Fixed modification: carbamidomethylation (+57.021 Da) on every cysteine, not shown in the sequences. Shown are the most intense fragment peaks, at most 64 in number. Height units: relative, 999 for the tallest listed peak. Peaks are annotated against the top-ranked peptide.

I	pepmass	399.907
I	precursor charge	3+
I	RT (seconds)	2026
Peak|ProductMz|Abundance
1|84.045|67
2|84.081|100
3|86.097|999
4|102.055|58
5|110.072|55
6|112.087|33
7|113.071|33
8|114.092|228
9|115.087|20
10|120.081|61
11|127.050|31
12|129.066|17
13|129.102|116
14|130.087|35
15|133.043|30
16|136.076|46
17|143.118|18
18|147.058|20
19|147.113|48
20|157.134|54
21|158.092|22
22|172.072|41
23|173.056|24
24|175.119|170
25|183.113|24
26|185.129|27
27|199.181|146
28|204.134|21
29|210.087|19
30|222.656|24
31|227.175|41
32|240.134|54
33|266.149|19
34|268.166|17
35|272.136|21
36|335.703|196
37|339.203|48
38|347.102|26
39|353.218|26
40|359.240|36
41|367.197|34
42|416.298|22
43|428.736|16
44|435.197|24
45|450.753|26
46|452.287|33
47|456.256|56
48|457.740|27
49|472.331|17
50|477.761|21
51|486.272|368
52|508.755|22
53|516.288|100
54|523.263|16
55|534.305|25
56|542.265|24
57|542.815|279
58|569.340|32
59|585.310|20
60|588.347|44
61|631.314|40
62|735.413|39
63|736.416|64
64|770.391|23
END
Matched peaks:
y1 +R 175.119
y4 +NLN 516.288
y5 +D 631.314
y7^2+ +IR 450.753
y8^2+ +A 486.272
y9^2+ +L 542.815
b2 +IL 227.175
y1-NH3 158.092
y2-NH3 272.136
y6-NH3 770.391
y8-NH3^2+ 477.761
y9-NH3^2+ 534.305
a2 199.181
internal LA-CO 157.134
internal LA 185.129
internal AIRD 456.256
imm(L/I) 86.097
imm(R-NH3) 112.087
Candidates:
#1 ILAIRDNLNR, probability 99%
Bonds covered: 6 of 9
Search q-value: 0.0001
Observed mass: 1196.699 Da
Order not shown by the fragments: I4-R5, N7-N9

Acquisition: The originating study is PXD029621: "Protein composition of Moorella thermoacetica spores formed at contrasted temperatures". Sample organism: Moorella thermoacetica ATCC 39073. The study asks how sporulation temperature affects the structure and protein composition of Moorella thermoacetica spores. Spores were produced at the optimal (55 °C) or low-limit (45 °C) temperature, and total spore protein extracts were compared by label-free shotgun proteomics on three biological replicates per temperature. Conditions of this sample: strain: ATCC 39073; material: spores; treatment: sporulation at 55 °C; medium: meat liver agar; extract: total spore protein extract. The protease used was trypsin. Instrument = Exactive Plus; fragmentation = HCD.